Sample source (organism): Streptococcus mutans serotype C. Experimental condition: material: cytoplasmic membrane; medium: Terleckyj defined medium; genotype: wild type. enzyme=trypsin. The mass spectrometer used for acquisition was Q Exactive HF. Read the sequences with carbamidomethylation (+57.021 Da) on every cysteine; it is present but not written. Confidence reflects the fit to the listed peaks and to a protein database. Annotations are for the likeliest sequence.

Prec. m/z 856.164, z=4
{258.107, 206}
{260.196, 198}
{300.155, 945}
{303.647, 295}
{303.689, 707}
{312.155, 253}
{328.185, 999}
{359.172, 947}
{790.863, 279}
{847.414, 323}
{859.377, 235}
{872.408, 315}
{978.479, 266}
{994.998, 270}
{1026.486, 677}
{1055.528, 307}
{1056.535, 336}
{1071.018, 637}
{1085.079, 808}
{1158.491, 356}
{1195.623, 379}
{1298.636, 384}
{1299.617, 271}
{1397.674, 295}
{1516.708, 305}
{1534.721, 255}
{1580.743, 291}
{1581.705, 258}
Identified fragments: internal-DVL (328.185), internal-DAI (300.155), y19^2 (1026.486), b12 (1158.491), y16^2 (847.414), y7 (872.408), y15 (1580.743), y15^2 (790.863), b31^2 (1581.705), internal-AAD (258.107), y2 (260.196)
Sequence: NSSQDAINAAADVLPNFLGGSADLAHSNM(ox)TYIK
Confidence in the match: 60%